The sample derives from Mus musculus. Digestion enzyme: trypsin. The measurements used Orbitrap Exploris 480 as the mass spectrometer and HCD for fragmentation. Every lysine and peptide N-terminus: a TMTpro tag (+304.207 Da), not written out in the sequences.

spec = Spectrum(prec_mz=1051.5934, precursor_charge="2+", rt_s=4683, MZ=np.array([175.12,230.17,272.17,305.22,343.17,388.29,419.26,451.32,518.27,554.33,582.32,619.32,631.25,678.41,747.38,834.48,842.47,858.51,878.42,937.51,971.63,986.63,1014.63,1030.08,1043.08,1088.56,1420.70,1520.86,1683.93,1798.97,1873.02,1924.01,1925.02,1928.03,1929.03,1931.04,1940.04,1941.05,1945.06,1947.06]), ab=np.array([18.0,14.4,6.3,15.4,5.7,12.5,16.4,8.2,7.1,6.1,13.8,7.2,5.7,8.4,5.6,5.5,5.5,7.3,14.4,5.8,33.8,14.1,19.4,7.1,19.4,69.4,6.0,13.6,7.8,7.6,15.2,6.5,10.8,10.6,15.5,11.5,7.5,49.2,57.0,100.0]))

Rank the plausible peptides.
NYKPIMQTTGNAR, 99%

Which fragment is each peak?
175.12 -> y1, 305.22 -> tag ion, 343.17 -> y3-NH3, 419.26 -> b1, 518.27 -> y5, 554.33 -> a2, 582.32 -> b2, 619.32 -> y6, 678.41 -> b6++, 747.38 -> y7, 834.48 -> b9-H2O++, 842.47 -> y12++, 878.42 -> y8, 986.63 -> a3, 1014.63 -> b3, 1043.08 -> parent-NH3++, 1088.56 -> y10, 1520.86 -> y11, 1683.93 -> y12

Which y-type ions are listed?
y1, y5, y6, y7, y8, y10, y11 and y12.

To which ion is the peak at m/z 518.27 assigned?
The peak at m/z 518.27 is the ion y5, which here means the last 5 residues (TGNAR), charge 1+.